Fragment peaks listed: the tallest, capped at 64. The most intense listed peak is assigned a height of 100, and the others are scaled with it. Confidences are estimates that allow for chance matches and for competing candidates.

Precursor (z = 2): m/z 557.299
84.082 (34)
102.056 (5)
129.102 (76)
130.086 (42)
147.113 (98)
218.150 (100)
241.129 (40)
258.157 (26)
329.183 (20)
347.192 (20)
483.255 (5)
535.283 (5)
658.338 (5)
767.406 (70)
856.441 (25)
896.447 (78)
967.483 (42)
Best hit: TRPTPVDEAK
Estimated confidence: 99%
Next best: none
Elemental formula: C47H80N14O17
Protein: Phosphoenolpyruvate carboxylase (ppc, Q88MR4)
Position in protein: 193-202
Measured neutral mass: 1112.583 Da
Order not shown by the fragments: T1-R2, P3-T4, P5-D7
Labelled peaks: y1+ 147.113, y2+ 218.150, y3+ 347.192, y6+ 658.338, y8+ 856.441, b2+ 258.157, b7+ 767.406, b8+ 896.447, b9+ 967.483, y1-H2O+ 129.102, y1-NH3+ 130.086, y3-H2O+ 329.183, b2-NH3+ 241.129, K-NH3 immonium 84.082, E immonium 102.056

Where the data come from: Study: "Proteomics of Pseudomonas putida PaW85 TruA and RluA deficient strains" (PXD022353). The sample under study is from Pseudomonas putida KT2440. Sample details: strain: PaW85 (KT2440 isogenic); material: whole cells; genotype: truA deletion; medium: M9 glucose + casamino acids; time: mid-log phase. The enzyme used for digestion was trypsin. The mass spectrometer was LTQ Orbitrap XL.